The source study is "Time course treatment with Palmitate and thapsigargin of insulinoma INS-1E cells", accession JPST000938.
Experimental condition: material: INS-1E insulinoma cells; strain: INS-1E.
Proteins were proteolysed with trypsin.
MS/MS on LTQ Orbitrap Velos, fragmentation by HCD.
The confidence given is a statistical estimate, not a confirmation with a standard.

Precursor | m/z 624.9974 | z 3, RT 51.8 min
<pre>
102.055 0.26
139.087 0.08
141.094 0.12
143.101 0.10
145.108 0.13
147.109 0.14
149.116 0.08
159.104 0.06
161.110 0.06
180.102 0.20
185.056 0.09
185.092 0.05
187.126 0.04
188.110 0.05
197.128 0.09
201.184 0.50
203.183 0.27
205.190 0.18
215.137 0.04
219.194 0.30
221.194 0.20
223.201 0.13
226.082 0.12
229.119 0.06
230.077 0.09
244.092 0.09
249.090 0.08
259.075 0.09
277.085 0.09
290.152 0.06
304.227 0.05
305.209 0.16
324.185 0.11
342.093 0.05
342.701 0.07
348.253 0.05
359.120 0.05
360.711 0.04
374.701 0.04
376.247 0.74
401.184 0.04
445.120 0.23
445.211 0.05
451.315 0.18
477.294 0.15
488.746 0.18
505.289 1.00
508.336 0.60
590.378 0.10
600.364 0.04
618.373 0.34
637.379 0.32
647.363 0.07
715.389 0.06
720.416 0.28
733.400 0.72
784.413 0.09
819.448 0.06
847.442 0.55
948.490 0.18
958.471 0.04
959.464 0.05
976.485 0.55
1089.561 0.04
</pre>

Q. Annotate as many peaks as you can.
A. [(451.315, "y1"), (508.336, "y2"), (637.379, "y3"), (784.413, "y4"), (376.247, "b1"), (505.289, "b2"), (618.373, "b3"), (733.400, "b4"), (847.442, "b5"), (976.485, "b6"), (1089.561, "b7"), (720.416, "y4-64"), (600.364, "b3-18"), (715.389, "b4-18"), (958.471, "b6-18"), (959.464, "b6-17"), (348.253, "a1"), (477.294, "a2"), (590.378, "a3"), (819.448, "a5"), (948.490, "a6"), (226.082, "NE-18 internal"), (229.119, "LD internal"), (230.077, "DN internal"), (244.092, "NE internal"), (249.090, "M(ox)E-28 internal"), (259.075, "M(ox)E-18 internal"), (277.085, "M(ox)E internal"), (359.120, "DNE internal"), (102.055, "imm E"), (305.209, "tag ion")]

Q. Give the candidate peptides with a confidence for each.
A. (itraq8)-AELDNELM(ox)EGK(itraq8)
Match confidence: 99%
Runners-up: nothing close